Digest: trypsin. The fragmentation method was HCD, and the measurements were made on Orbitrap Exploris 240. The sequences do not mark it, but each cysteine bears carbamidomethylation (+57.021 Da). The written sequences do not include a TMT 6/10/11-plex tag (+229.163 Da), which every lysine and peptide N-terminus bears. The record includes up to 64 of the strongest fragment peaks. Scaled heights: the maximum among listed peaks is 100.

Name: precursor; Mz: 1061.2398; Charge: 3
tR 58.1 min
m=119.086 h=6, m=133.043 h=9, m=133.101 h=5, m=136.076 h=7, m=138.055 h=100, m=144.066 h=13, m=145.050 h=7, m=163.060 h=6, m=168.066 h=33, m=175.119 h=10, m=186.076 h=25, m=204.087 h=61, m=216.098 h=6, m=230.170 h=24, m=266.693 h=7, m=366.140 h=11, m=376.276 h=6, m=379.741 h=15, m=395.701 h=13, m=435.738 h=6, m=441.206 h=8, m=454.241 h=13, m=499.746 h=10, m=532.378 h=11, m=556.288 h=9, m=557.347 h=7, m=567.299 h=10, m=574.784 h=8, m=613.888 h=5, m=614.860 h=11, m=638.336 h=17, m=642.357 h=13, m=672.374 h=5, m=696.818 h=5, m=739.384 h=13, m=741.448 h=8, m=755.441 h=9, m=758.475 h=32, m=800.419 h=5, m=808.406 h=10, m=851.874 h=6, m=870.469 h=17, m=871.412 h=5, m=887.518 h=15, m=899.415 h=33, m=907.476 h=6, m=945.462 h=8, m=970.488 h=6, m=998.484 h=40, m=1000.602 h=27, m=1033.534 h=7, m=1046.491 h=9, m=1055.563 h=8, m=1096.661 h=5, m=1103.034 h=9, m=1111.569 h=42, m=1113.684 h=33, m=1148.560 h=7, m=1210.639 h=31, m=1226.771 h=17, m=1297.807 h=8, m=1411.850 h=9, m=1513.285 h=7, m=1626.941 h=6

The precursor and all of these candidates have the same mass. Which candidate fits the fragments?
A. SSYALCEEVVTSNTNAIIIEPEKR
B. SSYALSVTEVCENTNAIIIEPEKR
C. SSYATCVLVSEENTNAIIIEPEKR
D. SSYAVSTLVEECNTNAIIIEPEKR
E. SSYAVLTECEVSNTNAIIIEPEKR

Answer: C

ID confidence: very strong
Matched peaks: 1111.569 -> b8 | 998.484 -> b7 | 1113.684 -> y7 | 899.415 -> b6 | 758.475 -> y4 | 1210.639 -> b9 | 1000.602 -> y6 | 230.170 -> tag ion | 638.336 -> b4 | 1226.771 -> y8 | 887.518 -> y5 | 379.741 -> y4++ | 739.384 -> b5 | 532.378 -> y2 | 567.299 -> b3 | 175.119 -> y1 | 1411.850 -> y10 | 133.043 -> imm(C(cam)) | 741.448 -> y4-NH3 | 1297.807 -> y9 | 1055.563 -> prec-NH3+++ | 557.347 -> y7++ | 266.693 -> y2++ | 136.076 -> imm(Y) | 216.098 -> int(NT) | 1626.941 -> y12 | 970.488 -> a7 | 613.888 -> y8++ | 1096.661 -> y7-NH3
Likely also present: HFQIDYDEDGNCSLIISDVCGDDDAKYTCK, charge 4, m/z 1061.01; its peaks: 376.276 -> y1 | 642.357 -> b3 | 755.441 -> b4 | 800.419 -> y4 | 870.469 -> b5 | 1033.534 -> b6 | 1148.560 -> b7